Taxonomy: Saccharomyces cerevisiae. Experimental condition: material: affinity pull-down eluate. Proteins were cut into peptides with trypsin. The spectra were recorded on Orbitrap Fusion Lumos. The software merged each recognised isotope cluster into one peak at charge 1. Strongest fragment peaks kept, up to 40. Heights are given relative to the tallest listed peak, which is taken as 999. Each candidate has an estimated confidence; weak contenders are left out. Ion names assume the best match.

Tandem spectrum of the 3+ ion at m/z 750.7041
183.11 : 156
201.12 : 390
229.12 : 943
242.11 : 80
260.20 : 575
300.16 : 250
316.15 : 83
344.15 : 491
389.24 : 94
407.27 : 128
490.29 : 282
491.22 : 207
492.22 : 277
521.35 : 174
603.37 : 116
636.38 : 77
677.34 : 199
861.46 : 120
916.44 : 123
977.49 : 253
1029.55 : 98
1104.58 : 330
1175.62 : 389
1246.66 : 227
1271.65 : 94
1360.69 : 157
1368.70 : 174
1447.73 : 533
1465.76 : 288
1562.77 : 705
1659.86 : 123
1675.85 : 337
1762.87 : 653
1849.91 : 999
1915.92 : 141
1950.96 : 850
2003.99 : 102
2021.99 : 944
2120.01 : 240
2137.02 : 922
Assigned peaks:
260.20,y2
389.24,y3
490.29,y4
603.37,y5
861.46,y7
1104.58,y9
1175.62,y10
1246.66,y11
1360.69,y12
1447.73,y13
1562.77,y14
1675.85,y15
1762.87,y16
1849.91,y17
1950.96,y18
2021.99,y19
2137.02,y20
229.12,b2
300.16,b3
2003.99,y19-H2O
2120.01,y20-NH3
201.12,a2
316.15,int(SLD)
Suggested sequence: IDATSSLDSNAAKDEEITELK - 99%
Modified residues: none
Molecular formula: C93H156N24O40
Calculated mass: 2249.0911 Da
Bond coverage: 17 of 20
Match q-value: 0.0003
Species: Saccharomyces cerevisiae
Neutral mass: 2249.090 Da